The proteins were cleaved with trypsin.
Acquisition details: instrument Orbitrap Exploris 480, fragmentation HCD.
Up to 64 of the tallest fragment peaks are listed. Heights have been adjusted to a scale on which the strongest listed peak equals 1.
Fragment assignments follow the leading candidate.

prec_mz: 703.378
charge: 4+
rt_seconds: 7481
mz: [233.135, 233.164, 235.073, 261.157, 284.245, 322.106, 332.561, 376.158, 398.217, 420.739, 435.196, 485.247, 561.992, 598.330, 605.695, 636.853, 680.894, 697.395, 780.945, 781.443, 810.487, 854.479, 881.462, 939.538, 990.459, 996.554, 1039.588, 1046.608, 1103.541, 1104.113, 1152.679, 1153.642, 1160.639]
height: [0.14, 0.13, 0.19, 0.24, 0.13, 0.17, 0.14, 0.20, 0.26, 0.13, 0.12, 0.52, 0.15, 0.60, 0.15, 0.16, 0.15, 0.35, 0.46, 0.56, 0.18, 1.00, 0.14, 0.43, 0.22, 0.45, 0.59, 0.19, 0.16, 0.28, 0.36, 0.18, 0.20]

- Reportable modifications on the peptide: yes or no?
  Yes, the peptide bears oxidation on M5.

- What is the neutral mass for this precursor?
  In daltons, 2809.483, from (m/z − 1.00728) × 4.

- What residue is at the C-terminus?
  The residue is lysine (K).

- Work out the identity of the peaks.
  * 261.157 = y2 +NK
* 398.217 = y3 +H
* 485.247 = y4 +S
* 598.330 = y5 +L
* 697.395 = y6 +V
* 233.135 = y6 3+
* 810.487 = y7 +L
* 1039.588 = y9 +TQ
* 1152.679 = y10 +I
* 680.894 = y12 2+ +AH
* 780.945 = y14 2+ +SL
* 854.479 = y15 2+ +F
* 939.538 = y17 2+ +GL
* 996.554 = y18 2+ +N
* 990.459 = b10
* 1103.541 = b11 +L
* 636.853 = y11-NH3 2+
* 235.073 = internal SM(+15.99)
* 322.106 = internal SSM(+15.99)
* 781.443 = y14 2+ iso1

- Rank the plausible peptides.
  GISSM(+15.99)LDVNGLFSLAHITQLVLSHNK
Estimated confidence: firm

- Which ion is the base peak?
  m/z 854.479 is identified as y15 2+, representing the last 15 residues (FSLAHITQLVLSHNK), charge 2+.

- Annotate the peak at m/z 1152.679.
  At m/z 1152.679: y10, corresponding to the last 10 residues (ITQLVLSHNK), charge 1+.

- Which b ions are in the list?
  b10 and b11.